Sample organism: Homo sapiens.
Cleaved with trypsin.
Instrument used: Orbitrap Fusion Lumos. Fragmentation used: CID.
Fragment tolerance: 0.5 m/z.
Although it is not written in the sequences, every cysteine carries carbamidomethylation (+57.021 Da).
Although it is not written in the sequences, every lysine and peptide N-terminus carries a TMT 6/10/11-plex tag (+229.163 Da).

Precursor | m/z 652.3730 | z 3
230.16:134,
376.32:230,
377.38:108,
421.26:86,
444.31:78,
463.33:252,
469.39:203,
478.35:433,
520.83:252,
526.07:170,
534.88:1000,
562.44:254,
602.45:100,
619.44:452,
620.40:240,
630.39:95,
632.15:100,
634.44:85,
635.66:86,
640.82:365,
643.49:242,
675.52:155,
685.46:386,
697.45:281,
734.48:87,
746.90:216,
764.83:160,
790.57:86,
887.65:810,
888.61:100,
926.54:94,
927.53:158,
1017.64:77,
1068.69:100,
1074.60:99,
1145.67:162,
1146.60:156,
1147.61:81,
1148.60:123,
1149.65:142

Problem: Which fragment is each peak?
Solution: 534.88 = b8^2 | 887.65 = y6 | 478.35 = b7^2 | 640.82 = b10^2 | 697.45 = b11^2 | 562.44 = y3 | 463.33 = y2 | 376.32 = y1 | 746.90 = b12^2 | 469.39 = b7-18^2 | 526.07 = b8-18^2 | 675.52 = y4 | 1148.60 = b9-17 | 888.61 = y6+i | 1068.69 = b8 | 790.57 = y5 | 421.26 = b6^2 | 444.31 = y6^2

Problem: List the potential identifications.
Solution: SVSNHSNLPDIVSK
Confidence: near certain, 99%
Other possibilities: -

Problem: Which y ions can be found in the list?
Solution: y1, y2, y3, y4, y5 and y6.

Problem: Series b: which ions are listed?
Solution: b6, b7, b8, b10, b11 and b12.

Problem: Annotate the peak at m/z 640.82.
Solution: It is b10^2 at m/z 640.82: the first 10 residues (SVSNHSNLPD), charge 2+.

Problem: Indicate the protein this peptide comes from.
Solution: N-alpha-acetyltransferase 16, NatA auxiliary subunit (NAA16, Q6N069), residues 718 to 731.